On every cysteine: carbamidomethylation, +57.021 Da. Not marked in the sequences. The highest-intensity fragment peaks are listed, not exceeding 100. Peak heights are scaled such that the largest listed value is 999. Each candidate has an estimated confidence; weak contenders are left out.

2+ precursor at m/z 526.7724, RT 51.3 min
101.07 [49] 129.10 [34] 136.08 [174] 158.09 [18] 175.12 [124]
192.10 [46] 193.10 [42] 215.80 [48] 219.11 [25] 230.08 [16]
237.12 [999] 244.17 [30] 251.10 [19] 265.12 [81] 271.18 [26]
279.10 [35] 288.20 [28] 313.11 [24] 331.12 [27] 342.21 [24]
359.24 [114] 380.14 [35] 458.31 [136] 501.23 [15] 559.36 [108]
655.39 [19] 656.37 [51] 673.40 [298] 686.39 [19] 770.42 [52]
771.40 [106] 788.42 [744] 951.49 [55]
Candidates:
1) TYDNTVAIR, 0.99
Mods: none
Precursor mass error: +0.4 ppm
Explained intensity: 91%
Bond coverage: 8 of 8
Neutral mass: 1051.530 Da
Fragment assignments: 136.08 (immonium Y) | 158.09 (y1-NH3) | 175.12 (y1) | 230.08 (int. DN) | 237.12 (a2) | 251.10 (int. YD-CO) | 265.12 (b2) | 271.18 (y2-NH3) | 279.10 (int. YD) | 288.20 (y2) | 313.11 (int. DNT-H2O) | 331.12 (int. DNT) | 342.21 (y3-NH3) | 359.24 (y3) | 380.14 (b3) | 458.31 (y4) | 559.36 (y5) | 655.39 (y6-H2O) | 656.37 (y6-NH3) | 673.40 (y6) | 770.42 (y7-H2O) | 771.40 (y7-NH3) | 788.42 (y7) | 951.49 (y8)

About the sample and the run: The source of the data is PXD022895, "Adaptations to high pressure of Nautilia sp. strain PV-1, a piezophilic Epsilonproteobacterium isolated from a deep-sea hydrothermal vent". The sample was obtained from Nautilia sp. PV-1. Cells lysed in Laemmli buffer with sonication and urea, SDS-PAGE gel bands trypsin-digested, peptides desalted on a precolumn and separated on a 75 µm nano column; label-free spectral counting on Q Exactive HF with nanoelectrospray. Sample details: strain: PV-1; material: cells; genome: NZ_CP026530. The peptides come from proteins digested with trypsin. Source instrument: Q Exactive HF.